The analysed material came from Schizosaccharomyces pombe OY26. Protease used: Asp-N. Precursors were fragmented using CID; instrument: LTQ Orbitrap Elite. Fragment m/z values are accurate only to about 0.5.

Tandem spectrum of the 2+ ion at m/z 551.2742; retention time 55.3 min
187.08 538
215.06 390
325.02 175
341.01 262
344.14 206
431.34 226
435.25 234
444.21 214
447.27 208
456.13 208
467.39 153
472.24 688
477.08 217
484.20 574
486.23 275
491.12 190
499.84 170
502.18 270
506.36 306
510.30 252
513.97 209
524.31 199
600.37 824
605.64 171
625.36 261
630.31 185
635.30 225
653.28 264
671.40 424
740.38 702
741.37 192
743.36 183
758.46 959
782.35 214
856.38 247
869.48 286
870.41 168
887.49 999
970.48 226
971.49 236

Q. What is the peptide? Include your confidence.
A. {"DVESAKPENL": 0.99}

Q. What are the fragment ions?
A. a2 at 187.08, b2 at 215.06, b3 at 344.14, b4 at 431.34, y8²⁺ at 444.21, y4 at 472.24, b5-H2O at 484.20, b5 at 502.18, y5 at 600.37, b6 at 630.31, y6 at 671.40, y7 at 758.46, b8 at 856.38, y8-H2O at 869.48, y8 at 887.49, b9 at 970.48

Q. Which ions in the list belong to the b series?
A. b2, b3, b4, b5, b6, b8 and b9.

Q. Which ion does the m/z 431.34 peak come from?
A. Identity of m/z 431.34: b4 - the first 4 residues (DVES), charge 1+.